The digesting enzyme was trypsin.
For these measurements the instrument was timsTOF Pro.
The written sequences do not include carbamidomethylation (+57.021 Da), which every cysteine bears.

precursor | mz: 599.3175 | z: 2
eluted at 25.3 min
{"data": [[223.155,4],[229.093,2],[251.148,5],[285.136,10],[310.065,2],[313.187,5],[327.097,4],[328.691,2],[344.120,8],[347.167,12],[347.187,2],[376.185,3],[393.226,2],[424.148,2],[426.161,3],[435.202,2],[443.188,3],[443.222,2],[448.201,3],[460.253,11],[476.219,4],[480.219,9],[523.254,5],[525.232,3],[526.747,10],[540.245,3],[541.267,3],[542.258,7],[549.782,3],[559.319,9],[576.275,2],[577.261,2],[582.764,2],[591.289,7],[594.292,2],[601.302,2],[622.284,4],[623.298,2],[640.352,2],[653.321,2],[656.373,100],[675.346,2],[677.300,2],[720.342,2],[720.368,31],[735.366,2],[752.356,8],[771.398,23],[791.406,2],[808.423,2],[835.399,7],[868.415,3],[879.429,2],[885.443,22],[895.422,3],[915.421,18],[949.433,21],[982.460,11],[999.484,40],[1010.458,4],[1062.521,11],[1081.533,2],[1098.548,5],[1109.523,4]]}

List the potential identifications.
VVNNDPVIGDR (confidence 99%)

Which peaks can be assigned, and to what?
y(3) 347.167
y(4) 460.253
y(5) 559.319
y(6) 656.373
y(6)^2+ 328.691
y(7) 771.398
y(8) 885.443
y(8)^2+ 443.222
y(9) 999.484
y(10) 1098.548
y(10)^2+ 549.782
b(3) 313.187
b(5) 542.258
y(8)-NH3 868.415
y(9)-NH3 982.460
y(10)-NH3 1081.533
y(10)-NH3^2+ 541.267
b(5)-NH3 525.232
b(6)-NH3 622.284
b(7)-H2O 720.368
int NN 229.093
int NND 344.120
int VNND 443.188

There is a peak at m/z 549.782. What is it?
The ion at m/z 549.782 is y(10)^2+, corresponding to the last 10 residues (VNNDPVIGDR), charge 2+.

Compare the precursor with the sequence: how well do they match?
We calculate m/z 599.3148, so the error is +4.6 ppm.

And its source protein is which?
Alpha-1,4 glucan phosphorylase (KXQ929_LOCUS1846, A0A818JDP2, Adineta steineri), residues 635 to 645; number of other genes with the same peptide: 5.